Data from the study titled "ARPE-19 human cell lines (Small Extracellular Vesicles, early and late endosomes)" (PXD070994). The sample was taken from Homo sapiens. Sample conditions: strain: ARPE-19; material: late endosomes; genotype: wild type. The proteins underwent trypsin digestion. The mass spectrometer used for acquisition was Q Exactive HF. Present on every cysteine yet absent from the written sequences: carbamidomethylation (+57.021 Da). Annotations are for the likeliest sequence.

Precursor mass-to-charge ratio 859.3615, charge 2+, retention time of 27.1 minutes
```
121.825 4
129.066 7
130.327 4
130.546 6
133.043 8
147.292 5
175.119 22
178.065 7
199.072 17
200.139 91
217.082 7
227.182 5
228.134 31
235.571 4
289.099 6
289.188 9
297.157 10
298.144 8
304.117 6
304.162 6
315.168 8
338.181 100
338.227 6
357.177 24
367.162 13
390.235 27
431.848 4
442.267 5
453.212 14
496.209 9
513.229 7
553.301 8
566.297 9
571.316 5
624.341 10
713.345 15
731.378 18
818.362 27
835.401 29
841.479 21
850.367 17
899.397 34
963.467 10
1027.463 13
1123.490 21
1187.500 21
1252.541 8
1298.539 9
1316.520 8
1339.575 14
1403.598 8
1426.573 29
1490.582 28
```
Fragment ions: {"175.119": "y1+ +R", "338.181": "y2+ +Y", "453.212": "y3+ +D", "566.297": "y4+ +L", "713.345": "y5+ +M[Oxidation]", "899.397": "y7+ +GE", "1027.463": "y8+ +Q", "1187.500": "y9+ +C", "1316.520": "y10+ +E", "1490.582": "y12+ +SS", "228.134": "b2+ +QV", "315.168": "b3+ +S", "835.401": "y7-CH4SO+", "1123.490": "y9-CH4SO+", "1252.541": "y10-CH4SO+", "1298.539": "y10-H2O+", "297.157": "b3-H2O+", "298.144": "b3-NH3+", "513.229": "b5-H2O+", "200.139": "a2+", "850.367": "prec-H2O++", "199.072": "internal-SE-H2O", "217.082": "internal-SE", "289.099": "internal-CQ", "304.117": "internal-SSE", "133.043": "immonium C(cam)"}
Assignment: QVSSECQGEM[Oxidation]LDYR (firm)
PTMs: oxidation on M10 | Calculated monoisotopic mass: 1716.7083 Da | Mass error: +0.1 ppm | Intensity explained: 65% | Order not fixed by the main ion series: Q1-V2, G8-E9